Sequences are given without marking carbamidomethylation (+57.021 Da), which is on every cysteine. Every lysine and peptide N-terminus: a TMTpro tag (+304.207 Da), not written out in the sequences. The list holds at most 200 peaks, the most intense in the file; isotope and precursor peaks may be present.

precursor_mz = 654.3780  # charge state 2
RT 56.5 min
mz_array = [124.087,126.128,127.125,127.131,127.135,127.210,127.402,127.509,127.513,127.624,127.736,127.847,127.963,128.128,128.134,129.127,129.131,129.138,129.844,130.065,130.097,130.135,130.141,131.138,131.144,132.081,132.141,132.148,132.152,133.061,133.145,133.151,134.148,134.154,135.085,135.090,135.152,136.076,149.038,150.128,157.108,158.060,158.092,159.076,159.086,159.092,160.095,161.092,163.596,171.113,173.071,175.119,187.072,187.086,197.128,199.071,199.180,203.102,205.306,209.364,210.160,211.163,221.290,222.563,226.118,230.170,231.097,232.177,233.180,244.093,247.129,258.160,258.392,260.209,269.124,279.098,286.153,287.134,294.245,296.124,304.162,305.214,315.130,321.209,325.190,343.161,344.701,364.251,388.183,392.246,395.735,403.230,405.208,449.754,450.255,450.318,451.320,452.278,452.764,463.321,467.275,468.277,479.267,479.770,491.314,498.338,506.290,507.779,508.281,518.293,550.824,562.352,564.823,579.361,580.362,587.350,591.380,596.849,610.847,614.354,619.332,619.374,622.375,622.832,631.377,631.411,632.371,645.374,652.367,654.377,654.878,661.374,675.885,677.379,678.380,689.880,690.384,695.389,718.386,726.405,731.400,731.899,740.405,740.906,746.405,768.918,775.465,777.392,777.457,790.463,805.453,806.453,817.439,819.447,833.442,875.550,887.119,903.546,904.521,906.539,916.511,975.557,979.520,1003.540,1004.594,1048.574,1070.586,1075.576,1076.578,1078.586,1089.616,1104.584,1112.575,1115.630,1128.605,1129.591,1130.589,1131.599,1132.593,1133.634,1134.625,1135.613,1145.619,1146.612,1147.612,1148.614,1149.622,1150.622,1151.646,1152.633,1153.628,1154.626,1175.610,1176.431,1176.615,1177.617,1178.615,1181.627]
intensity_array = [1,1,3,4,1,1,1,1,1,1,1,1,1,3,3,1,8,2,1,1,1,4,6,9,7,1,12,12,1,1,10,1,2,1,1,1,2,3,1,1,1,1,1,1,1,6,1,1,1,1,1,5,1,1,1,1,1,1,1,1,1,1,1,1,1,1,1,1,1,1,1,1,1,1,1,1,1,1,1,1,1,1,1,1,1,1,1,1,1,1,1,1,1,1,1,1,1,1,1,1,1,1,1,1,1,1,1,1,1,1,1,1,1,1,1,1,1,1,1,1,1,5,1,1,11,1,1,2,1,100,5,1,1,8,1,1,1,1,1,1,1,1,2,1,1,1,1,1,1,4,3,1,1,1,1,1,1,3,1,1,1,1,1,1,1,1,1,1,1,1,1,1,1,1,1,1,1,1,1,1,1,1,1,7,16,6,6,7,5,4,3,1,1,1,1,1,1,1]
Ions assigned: reporter at 126.128 | reporter at 127.125 | reporter at 127.131 | reporter at 127.135 | reporter at 128.128 | reporter at 128.134 | reporter at 129.127 | reporter at 129.131 | reporter at 129.138 | reporter at 130.135 | reporter at 130.141 | reporter at 131.138 | reporter at 131.144 | reporter at 132.141 | reporter at 132.148 | reporter at 132.152 | reporter at 133.145 | reporter at 133.151 | reporter at 134.148 | reporter at 134.154 | reporter at 135.152 | y1-H2O at 157.108 | y1-NH3 at 158.092 | y1 at 175.119 | y2-H2O at 286.153 | y2-NH3 at 287.134 | y2 at 304.162 | whole tag at 305.214 | a1 at 364.251 | y3-NH3 at 388.183 | b1 at 392.246 | y3 at 405.208 | y8-H2O++ at 449.754 | a2 at 463.321 | b2 at 491.314 | y4 at 518.293 | b3 at 562.352 | y5-NH3 at 614.354 | y5 at 631.377 | parent-H2O++ at 645.374 | parent++ at 654.377 | parent++ isotope at 654.878 | b4 at 677.379 | b4 isotope at 678.380 | y6 at 746.405 | b5 at 790.463 | y7 at 817.439 | a6 at 875.550 | b6 at 903.546 | y8 at 916.511 | b7 at 1004.594 | b8-H2O at 1115.630 | b8 at 1133.634
Match: SVADLITER, 99%
Modified residues: only the fixed ones; Formula: C50[13C]7H99N13[15N]2O19; Mass error: -0.2 ppm; Matched intensity: 64%; Backbone bonds with an ion: 8 of 8; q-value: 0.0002; Taxon: Mus musculus

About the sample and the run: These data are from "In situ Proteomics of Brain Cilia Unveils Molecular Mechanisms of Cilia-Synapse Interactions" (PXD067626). The biological material was derived from Mus musculus. Proximity biotinylation with an Arl13b-TurboID knock-in mouse was used to map the proteome of primary cilia in brain and compare it with kidney cilia. Streptavidin-enriched biotinylated proteins from TurboID and control tissues were quantified by multiplexed TMTpro proteomics after high-pH fractionation. Sample details: extract: streptavidin-enriched biotinylated proteins; fraction: fraction 5. The peptides come from proteins digested with trypsin. For these spectra the fragmentation method was HCD.